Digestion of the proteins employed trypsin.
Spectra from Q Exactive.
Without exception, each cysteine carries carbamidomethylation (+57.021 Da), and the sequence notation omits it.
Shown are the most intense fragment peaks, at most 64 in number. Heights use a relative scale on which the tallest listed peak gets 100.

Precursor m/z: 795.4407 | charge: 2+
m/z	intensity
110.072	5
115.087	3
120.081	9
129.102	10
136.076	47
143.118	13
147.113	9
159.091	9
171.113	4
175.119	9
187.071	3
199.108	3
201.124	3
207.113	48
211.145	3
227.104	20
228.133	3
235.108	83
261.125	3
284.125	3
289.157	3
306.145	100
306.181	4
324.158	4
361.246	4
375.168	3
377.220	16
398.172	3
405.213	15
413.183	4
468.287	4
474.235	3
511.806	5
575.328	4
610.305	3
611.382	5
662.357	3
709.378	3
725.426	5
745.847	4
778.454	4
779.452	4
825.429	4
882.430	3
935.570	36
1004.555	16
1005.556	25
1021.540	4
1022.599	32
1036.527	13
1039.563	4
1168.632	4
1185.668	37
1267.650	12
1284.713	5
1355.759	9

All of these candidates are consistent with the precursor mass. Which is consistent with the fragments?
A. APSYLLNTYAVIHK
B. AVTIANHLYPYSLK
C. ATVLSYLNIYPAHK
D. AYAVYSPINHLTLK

Answer: D
Matched b and y ions per candidate: 1 for A, 2 for B, 1 for C and 14 for D.

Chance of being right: 99%
Fragment assignments:
147.113: y1
361.246: y3
611.382: y5
725.426: y6
935.570: y8
468.287: y8++
1022.599: y9
511.806: y9++
1185.668: y10
1284.713: y11
1355.759: y12
235.108: b2
306.145: b3
405.213: b4
129.102: y1-H2O
1005.556: y9-NH3
1168.632: y10-NH3
207.113: a2
377.220: a4
143.118: int(AV-CO)
171.113: int(AV)
211.145: int(PI)
228.133: int(IN)
575.328: int(PINHL)
110.072: immonium H
136.076: immonium Y